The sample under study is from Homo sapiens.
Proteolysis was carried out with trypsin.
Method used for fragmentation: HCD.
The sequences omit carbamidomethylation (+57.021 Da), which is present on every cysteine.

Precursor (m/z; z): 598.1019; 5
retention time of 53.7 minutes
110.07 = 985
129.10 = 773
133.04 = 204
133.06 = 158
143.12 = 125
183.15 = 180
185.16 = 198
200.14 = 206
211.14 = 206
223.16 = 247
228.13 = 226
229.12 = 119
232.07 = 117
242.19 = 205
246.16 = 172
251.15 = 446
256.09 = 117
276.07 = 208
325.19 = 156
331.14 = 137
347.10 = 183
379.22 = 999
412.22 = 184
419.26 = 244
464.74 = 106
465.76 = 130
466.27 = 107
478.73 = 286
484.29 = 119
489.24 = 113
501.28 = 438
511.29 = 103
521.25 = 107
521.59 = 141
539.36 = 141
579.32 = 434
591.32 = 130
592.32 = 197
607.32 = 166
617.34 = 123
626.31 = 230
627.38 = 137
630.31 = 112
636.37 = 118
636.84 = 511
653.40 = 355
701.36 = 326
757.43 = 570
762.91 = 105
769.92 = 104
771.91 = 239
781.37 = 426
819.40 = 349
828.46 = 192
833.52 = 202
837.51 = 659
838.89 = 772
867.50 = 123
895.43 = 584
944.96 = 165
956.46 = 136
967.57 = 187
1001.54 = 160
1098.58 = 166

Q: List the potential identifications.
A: KIPSLNVDCAVLDCEDGVAANKKNEAR (confidence 0.99)

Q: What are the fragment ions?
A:
imm. C(cam) 133.04
internal-GVA 228.13
b2 242.19
y2 246.16
internal-CAV 331.14
internal-DCA 347.10
internal-PSLN 412.22
y8(2+) 465.76
y4 489.24
y9(2+) 501.28
y14(3+) 521.25
y14(3+) M+1 521.59
b5 539.36
y11(2+) 579.32
y5 617.34
internal-PSLNVD 626.31
y17(3+) 630.31
b6-NH3 636.37
y12(2+) 636.84
b6 653.40
y13(2+) 701.36
y14(2+) 781.37
y15(2+) 838.89
b8 867.50
y16(2+) 895.43
y17(2+) 944.96
y9 1001.54